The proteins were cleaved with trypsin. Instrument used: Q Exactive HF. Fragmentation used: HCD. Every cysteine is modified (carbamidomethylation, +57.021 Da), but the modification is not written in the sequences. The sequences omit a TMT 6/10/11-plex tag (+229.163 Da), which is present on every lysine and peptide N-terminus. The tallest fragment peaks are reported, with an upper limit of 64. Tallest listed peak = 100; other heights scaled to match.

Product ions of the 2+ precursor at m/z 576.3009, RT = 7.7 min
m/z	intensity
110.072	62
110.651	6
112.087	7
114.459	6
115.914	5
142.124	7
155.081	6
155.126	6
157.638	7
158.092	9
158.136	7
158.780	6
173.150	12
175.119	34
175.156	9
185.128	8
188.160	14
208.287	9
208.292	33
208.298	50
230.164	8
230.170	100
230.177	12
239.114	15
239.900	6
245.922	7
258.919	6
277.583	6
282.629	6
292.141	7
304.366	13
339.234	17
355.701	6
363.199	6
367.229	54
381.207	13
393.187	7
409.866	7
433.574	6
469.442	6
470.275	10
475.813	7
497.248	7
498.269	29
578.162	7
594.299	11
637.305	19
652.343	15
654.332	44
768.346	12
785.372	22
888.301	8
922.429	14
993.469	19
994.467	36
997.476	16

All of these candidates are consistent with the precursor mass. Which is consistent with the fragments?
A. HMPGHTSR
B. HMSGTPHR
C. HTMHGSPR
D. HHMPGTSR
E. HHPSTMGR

Choice A (HMPGHTSR). Matched b and y fragment ions: 8 for A, 6 for B, 4 for C, 5 for D and 4 for E.

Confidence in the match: 95%
Fragment matches:
175.119,y1
363.199,y3
654.332,y6
785.372,y7
393.187,y7 2+
367.229,b1
498.269,b2
652.343,b4
158.092,y1-NH3
637.305,y6-NH3
768.346,y7-NH3
339.234,a1
470.275,a2
292.141,int(PGH)
110.072,Imm-H
112.087,Imm-R-NH3
230.170,cleaved tag